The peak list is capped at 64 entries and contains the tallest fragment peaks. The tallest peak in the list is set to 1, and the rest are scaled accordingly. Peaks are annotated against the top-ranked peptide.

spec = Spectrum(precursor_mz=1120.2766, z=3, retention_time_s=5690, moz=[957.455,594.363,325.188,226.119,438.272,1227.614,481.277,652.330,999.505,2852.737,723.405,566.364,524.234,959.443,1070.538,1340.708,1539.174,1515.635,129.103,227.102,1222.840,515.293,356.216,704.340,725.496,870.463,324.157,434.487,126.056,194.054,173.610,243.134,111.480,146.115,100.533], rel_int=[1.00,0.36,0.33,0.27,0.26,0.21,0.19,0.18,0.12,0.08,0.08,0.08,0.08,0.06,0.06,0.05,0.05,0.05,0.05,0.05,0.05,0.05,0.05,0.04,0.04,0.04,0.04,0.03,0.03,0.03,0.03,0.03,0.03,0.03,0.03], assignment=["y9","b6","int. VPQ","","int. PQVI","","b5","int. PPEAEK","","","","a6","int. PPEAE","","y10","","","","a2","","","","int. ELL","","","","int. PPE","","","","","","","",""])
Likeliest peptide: GVPQVIPPNSTLIFEVELLEILPPEAEKSAE (uncertain)
Precursor neutral mass: 3357.808 Da

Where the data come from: The sample: material: cell pellet. Protease used: trypsin. Instrument for these spectra: Q Exactive.